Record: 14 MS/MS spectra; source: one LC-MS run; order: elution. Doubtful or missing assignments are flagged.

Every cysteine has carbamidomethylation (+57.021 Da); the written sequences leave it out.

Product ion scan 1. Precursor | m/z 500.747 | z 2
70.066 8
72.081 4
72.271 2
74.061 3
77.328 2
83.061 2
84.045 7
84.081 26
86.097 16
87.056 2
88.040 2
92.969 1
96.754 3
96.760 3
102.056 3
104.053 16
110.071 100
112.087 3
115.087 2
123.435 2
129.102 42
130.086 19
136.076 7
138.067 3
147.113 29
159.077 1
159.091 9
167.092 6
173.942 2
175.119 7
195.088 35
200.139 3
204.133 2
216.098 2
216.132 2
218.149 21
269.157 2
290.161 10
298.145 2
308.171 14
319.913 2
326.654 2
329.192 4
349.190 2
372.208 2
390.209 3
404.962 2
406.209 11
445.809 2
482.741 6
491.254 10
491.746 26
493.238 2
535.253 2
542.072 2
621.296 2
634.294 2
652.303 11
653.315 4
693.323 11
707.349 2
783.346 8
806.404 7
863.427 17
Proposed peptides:
1) HGISAEGMAK | almost certain, 99%
Calculated mass: 999.4808 Da
Order taken from the database: S4-A5
Assignments:
H immonium 110.071
y_1-H2O 129.102
b_2 195.088
y_1 147.113
K-NH3 immonium 84.081
precursor-H2O++ 491.746
y_2 218.149
y_1-NH3 130.086
y_9 863.427
M immonium 104.053
L/I immonium 86.097
b_3 308.171
b_7 652.303
y_4 406.209
y_7 693.323
b_3-H2O 290.161
b_8 783.346
E-H2O immonium 84.045
y_8 806.404
a_2 167.092
E immonium 102.056
y_2-H2O 200.139
b_6++ 298.145
b_7-H2O 634.294
b_7++ 326.654
y_5 535.253
y_3 349.190
internal-SA 159.077

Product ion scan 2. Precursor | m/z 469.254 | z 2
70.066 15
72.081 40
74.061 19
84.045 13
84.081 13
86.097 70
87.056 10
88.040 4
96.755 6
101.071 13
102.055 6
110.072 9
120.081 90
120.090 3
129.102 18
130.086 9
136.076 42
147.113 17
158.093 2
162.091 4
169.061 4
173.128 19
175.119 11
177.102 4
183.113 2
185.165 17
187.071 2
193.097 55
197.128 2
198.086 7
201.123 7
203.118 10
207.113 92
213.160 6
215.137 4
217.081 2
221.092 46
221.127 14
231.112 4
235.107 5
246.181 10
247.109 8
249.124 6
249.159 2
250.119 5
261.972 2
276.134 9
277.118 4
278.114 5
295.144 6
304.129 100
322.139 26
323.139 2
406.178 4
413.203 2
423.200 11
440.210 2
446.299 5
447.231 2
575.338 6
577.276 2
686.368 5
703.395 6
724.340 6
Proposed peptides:
1) SFQESIVK | almost certain, 98%
Calculated mass: 936.4916 Da
Order taken from the database: S1-F2, S5-I6
Assignments:
a_2 207.113
F immonium 120.081
L/I immonium 86.097
V immonium 72.081
y_1-H2O 129.102
y_1 147.113
K-NH3 immonium 84.081
Q immonium 101.071
E-H2O immonium 84.045
y_2 246.181
y_1-NH3 130.086
y_6 703.395
E immonium 102.055
y_5 575.338
b_2 235.107
y_4 446.299
y_6-NH3 686.368
y_4-NH3++ 215.137

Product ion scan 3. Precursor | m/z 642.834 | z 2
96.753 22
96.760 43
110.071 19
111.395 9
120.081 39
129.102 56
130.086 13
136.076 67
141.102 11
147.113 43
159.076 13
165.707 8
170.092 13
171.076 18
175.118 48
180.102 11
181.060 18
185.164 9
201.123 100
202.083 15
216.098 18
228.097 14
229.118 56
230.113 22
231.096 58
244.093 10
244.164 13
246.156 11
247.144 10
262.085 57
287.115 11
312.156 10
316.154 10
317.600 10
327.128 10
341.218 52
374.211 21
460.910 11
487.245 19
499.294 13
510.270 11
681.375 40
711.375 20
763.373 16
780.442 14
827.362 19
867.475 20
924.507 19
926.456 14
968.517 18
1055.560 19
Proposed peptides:
1) NM[+15.9949]VSSPQIAPPK | more likely than not, 80%
Assignments:
b_2 262.085
y_1-H2O 129.102
y_3 341.218
y_1 147.113
y_9 924.507
b_9-H2O 926.456
y_2 244.164
y_1-NH3 130.086
Probably co-isolated: DLSTSVGHLQAR (2+, m/z 642.34): y_1 175.118, b_2 229.118, y_2 246.156, y_3 374.211, y_6 681.375, y_7 780.442, y_8 867.475, y_10 1055.560

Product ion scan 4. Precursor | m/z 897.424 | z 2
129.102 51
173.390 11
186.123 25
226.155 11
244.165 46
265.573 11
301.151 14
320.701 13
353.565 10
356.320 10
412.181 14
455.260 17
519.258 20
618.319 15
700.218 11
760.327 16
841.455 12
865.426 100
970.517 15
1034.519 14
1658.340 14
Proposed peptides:
1) GKDECGIESSIVAGM[+15.9949]PK | highly likely, 90%
Calculated mass: 1792.8335 Da
Order taken from the database: G1-K2, E4-I7, E8-I11, A13-M15, P16-K17
Assignments:
precursor-CH4SO++ 865.426
y_1-H2O 129.102
y_2 244.165
b_2 186.123
y_5 519.258
y_5-CH4SO 455.260
b_7 760.327
y_10-CH4SO 970.517
y_6 618.319
b_3 301.151
y_10 1034.519
b_4-H2O 412.181
y_2-H2O 226.155

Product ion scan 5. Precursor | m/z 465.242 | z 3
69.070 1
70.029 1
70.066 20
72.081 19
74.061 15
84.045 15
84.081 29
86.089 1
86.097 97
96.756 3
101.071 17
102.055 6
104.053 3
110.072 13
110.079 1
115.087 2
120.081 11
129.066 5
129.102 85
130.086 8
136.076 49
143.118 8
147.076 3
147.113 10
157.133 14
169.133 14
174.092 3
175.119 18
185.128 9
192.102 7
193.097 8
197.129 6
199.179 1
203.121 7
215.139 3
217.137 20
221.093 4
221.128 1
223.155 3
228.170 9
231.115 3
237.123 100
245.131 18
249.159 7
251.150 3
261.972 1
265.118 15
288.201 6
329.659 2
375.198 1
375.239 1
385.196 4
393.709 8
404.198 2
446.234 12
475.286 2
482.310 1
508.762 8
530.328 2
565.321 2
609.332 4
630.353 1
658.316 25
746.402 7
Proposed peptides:
1) TYIMVKPDGVDR | almost certain, 99%
Calculated mass: 1392.7071 Da
Order taken from the database: T1-Y2, M4-V5, P7-D8, G9-D11
Assignments:
a_2 237.123
L/I immonium 86.097
Y immonium 136.076
K-NH3 immonium 84.081
y_6 658.316
internal-IM-CO 217.137
P immonium 70.066
V immonium 72.081
y_1 175.119
internal-IM 245.131
b_2 265.118
a_1 74.061
y_4 446.234
internal-VK 228.170
y_9++ 508.762
y_7++ 393.709
internal-MV-CO 203.121
y_7-NH3++ 385.196
M immonium 104.053
internal-MV 231.115
y_6++ 329.659

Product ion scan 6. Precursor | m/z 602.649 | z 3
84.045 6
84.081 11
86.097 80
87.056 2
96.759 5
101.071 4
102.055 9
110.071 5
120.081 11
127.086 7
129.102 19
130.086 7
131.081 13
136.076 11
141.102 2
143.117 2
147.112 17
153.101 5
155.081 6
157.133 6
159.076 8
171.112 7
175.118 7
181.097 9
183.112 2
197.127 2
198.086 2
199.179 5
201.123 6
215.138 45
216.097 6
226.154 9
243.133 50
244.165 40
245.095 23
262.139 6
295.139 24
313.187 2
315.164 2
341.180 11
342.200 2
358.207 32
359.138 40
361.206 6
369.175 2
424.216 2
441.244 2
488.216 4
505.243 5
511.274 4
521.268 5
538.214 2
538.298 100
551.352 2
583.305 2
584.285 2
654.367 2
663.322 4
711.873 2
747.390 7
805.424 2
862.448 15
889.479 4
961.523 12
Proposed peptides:
1) SAGPADGARPNNFPPLPK | highly likely, 90%
Calculated mass: 1804.9220 Da
Order taken from the database: S1-A2, G7-F13, P14-L16
Assignments:
L/I immonium 86.097
y_2 244.165
b_4-H2O 295.139
y_1-H2O 129.102
y_1 147.112
a_2 131.081
F immonium 120.081
K-NH3 immonium 84.081
y_2-H2O 226.154
b_2 159.076
y_1-NH3 130.086
y_14++ 747.390
b_3 216.097
b_3-H2O 198.086
N immonium 87.056
y_13++ 711.873
y_5 551.352
y_12++ 654.367
Probably co-isolated: LEVGTETIVDK (2+, m/z 602.33): b_2 243.133, y_2 262.139, b_3 342.200, y_3 361.206, y_7 805.424, y_8 862.448, y_9 961.523

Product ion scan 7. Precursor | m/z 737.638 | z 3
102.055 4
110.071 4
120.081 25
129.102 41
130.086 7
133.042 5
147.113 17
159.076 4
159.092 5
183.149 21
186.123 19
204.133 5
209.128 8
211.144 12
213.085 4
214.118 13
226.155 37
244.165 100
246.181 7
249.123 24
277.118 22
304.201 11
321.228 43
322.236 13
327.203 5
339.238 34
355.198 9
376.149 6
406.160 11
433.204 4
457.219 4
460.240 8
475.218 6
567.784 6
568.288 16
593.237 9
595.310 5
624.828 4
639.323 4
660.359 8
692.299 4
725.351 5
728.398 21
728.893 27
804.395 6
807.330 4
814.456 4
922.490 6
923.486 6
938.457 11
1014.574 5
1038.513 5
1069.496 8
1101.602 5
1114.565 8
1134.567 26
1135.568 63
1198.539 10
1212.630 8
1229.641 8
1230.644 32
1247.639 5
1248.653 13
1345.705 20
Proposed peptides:
1) VGGGWQLGSCQNCDVCNDGK | highly likely, 90%
Calculated mass: 2209.8939 Da
Order taken from the database: V1-G3, G4-W5, Q6-C13, N17-D18
Assignments:
a_2 129.102
a_3 186.123
y_1 147.113
b_3 214.118
y_5 593.237
y_1-NH3 130.086
C(cam) immonium 133.042
y_2 204.133
W immonium 159.092
y_7 807.330
b_5 457.219
y_6 692.299
y_4 433.204
Probably co-isolated: KPLPDYVSISEPK (2+, m/z 736.90): b_2 226.155, y_2 244.165, b_3 339.238, y_4 460.240, y_6 660.359, y_8 922.490, y_10 1134.567, b_11 1229.641

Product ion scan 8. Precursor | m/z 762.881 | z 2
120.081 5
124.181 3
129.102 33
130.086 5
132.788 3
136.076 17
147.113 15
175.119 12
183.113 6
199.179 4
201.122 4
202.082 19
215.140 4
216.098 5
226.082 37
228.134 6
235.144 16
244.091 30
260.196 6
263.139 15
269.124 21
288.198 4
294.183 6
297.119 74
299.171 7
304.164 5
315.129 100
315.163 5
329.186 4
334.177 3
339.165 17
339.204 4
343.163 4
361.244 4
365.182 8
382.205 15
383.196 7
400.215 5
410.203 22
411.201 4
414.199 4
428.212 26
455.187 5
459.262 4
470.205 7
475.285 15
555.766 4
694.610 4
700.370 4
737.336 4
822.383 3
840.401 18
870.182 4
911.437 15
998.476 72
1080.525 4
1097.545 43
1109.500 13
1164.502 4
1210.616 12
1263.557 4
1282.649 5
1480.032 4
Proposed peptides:
1) ENALVSASYDNTIK | almost certain, 99%
Calculated mass: 1523.7468 Da
Order taken from the database: E1-N2, S8-D10
Assignments:
b_3 315.129
b_3-H2O 297.119
y_9 998.476
y_10 1097.545
b_2-H2O 226.082
y_1-H2O 129.102
b_2 244.091
b_4 428.212
b_4-H2O 410.203
y_7 840.401
Y immonium 136.076
y_4 475.285
y_1 147.113
y_8 911.437
y_11 1210.616
internal-NAL 299.171
y_2 260.196
a_4 400.215
a_2 216.098
y_1-NH3 130.086
b_11 1164.502
y_3 361.244
y_10-NH3 1080.525
internal-TI 215.140

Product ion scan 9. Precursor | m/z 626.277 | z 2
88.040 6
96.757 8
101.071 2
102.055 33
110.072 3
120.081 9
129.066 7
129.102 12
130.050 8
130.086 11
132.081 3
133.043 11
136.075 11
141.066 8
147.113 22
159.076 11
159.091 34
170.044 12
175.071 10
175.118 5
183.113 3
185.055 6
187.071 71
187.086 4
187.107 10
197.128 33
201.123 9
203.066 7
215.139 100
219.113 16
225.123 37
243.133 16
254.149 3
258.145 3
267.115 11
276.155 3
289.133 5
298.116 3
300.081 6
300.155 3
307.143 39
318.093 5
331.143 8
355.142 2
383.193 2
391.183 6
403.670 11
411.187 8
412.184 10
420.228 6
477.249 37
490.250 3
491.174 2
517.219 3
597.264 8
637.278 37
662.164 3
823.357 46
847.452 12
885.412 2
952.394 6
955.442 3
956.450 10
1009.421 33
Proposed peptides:
1) ELGEWCGLCK | almost certain, 99%
Calculated mass: 1250.5424 Da
Order taken from the database: E1-L2
Assignments:
a_2 215.139
internal-GE 187.071
y_6 823.357
y_2 307.143
y_5 637.278
y_4 477.249
b_2-H2O 225.123
W immonium 159.091
a_1 102.055
y_8 1009.421
y_1 147.113
b_2 243.133
y_1-H2O 129.102
y_6-NH3++ 403.670
y_1-NH3 130.086
internal-GE-CO 159.076
C(cam) immonium 133.043
y_6++ 412.184
internal-CGL 331.143
b_5-H2O 597.264
b_4-H2O 411.187
y_7 952.394
y_3 420.228
y_2-H2O 289.133
internal-WCGL 517.219
b_3 300.155
internal-CGLC 491.174

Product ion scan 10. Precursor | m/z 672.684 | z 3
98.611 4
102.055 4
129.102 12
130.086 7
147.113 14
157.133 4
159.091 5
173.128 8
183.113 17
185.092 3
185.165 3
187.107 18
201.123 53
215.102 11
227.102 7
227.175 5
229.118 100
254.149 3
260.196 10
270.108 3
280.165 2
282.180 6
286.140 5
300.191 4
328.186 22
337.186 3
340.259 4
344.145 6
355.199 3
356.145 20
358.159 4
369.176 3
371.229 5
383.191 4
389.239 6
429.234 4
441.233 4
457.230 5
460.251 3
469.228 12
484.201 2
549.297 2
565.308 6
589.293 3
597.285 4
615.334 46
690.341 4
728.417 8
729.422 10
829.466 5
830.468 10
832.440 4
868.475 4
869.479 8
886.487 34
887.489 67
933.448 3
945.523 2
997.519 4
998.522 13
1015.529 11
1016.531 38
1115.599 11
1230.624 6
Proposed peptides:
1) IDSLKPLQSTGWTEVEGR | highly likely, 90%
Calculated mass: 2015.0324 Da
Order taken from the database: I1-D2, S3-L4, K5-T10, G11-W12, V15-R18
Assignments:
b_2 229.118
a_2 201.123
W immonium 159.091
internal-VEG 286.140
internal-EVE 358.159
y_6 690.341
E immonium 102.055
b_4 429.234
y_4 460.251
y_8 933.448
y_5 589.293

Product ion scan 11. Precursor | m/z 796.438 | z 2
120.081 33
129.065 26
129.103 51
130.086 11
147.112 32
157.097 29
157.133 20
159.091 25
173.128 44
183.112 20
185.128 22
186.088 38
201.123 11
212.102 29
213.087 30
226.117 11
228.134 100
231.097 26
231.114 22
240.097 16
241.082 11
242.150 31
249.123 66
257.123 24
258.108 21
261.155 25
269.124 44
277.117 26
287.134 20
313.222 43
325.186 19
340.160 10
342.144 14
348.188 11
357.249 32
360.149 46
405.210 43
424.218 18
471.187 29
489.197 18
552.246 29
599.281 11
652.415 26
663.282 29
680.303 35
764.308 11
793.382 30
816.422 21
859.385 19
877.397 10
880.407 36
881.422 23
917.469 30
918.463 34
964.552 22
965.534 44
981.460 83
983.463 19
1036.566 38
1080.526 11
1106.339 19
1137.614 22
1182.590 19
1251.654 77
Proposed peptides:
1) VGAINTAGITYSSPLK | almost certain, 99%
Calculated mass: 1590.8617 Da
Order taken from the database: V1-G2, G8-S13, P14-L15
Assignments:
b_3 228.134
y_12 1251.654
a_2 129.103
internal-NTA-H2O 269.124
y_9 965.534
y_10 1036.566
y_3 357.249
y_1 147.112
internal-GAI 242.150
b_2 157.097
y_11 1137.614
internal-NTA 287.134
y_1-NH3 130.086
Probably co-isolated: EFTEEQLAAGQTVTSLQM[+15.9949]GSNK (3+, m/z 795.71): y_2 261.155, b_2 277.117, y_3 348.188, y_4 405.210, y_5 552.246, y_6 680.303, b_6 764.308, y_7 793.382, b_7 877.397, y_9 981.460, y_10 1080.526

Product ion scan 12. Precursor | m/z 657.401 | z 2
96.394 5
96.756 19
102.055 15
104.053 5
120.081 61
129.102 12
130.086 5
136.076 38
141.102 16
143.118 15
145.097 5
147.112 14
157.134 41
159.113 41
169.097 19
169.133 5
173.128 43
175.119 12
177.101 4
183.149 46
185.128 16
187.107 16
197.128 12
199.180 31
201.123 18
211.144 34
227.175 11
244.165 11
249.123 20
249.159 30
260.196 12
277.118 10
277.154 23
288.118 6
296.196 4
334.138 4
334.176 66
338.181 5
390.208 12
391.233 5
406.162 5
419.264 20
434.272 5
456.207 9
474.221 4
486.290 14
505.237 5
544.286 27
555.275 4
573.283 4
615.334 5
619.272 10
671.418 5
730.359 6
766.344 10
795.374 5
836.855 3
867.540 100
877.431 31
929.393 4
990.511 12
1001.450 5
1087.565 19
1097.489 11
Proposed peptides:
1) LYGIPVVVAINR | highly likely, 90%
Calculated mass: 1312.7867 Da
Order taken from the database: L1-Y2, P5-V6, V7-N11
Assignments:
y_8 867.540
b_3 334.176
Y immonium 136.076
a_2 249.159
b_2 277.154
y_1 175.119
y_8++ 434.272
y_6 671.418
internal-PVV 296.196

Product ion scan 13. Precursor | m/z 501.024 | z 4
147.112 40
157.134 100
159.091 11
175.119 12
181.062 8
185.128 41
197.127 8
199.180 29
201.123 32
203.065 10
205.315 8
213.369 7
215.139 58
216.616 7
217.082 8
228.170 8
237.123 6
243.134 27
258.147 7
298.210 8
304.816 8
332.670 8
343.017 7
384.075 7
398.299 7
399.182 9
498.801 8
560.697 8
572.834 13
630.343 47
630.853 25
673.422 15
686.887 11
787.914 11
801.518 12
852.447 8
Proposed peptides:
1) ALLESDIDDEVKAEVVKK | almost certain, 99%
Calculated mass: 2000.0678 Da
Order taken from the database: A1-L2, S5-D6, D9-V11, A13-K17
Assignments:
a_2 157.134
internal-LE-CO 215.139
y_11++ 630.343
b_2 185.128
y_1 147.112
internal-LE 243.134
y_6 673.422
y_10++ 572.834
y_7 801.518
y_12++ 686.887
y_14++ 787.914
internal-SD 203.065
internal-VK 228.170
internal-ES 217.082
b_3 298.210

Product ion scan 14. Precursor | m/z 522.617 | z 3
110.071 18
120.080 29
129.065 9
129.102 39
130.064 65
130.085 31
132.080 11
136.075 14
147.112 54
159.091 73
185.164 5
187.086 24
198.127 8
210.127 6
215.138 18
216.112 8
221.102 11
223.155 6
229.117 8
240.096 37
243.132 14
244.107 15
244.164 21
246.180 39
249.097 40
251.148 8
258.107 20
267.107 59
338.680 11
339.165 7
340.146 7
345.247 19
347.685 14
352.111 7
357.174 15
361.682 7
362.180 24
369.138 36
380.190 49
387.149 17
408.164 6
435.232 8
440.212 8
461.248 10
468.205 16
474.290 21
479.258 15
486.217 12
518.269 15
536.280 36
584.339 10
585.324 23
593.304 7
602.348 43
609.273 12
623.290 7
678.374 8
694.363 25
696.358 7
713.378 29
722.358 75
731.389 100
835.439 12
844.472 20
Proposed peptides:
1) EHIVGWLEQEVVK | almost certain, 99%
Calculated mass: 1564.8249 Da
Order taken from the database: E1-H2
Assignments:
y_6 731.389
b_6 722.358
W immonium 159.091
b_2 267.107
y_1 147.112
b_3 380.190
y_5 602.348
b_2-H2O 249.097
y_2 246.180
y_1-H2O 129.102
internal-EQ-H2O 240.096
b_5 536.280
internal-EQE-H2O 369.138
y_1-NH3 130.085
y_6-H2O 713.378
a_6 694.363
b_3-H2O 362.180
y_5-NH3 585.324
y_4 474.290
internal-EQ 258.107
y_7 844.472
y_3 345.247
H immonium 110.071
internal-LE-CO 215.138
internal-EQE 387.149
internal-QEV 357.174
internal-GW 244.107
b_5-H2O 518.269
b_4 479.258
internal-LE 243.132
b_7 835.439
internal-EQEV 486.217
y_5-H2O 584.339
b_4-H2O 461.248
internal-HI 251.148
internal-GW-CO 216.112
internal-EV 229.117
internal-QEV-H2O 339.165
b_6++ 361.682
internal-HI-CO 223.155

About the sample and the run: The material is from Trichoplax sp. H2. Sample conditions: material: whole animals. Proteins were cut into peptides with trypsin. Setup: Q Exactive, HCD.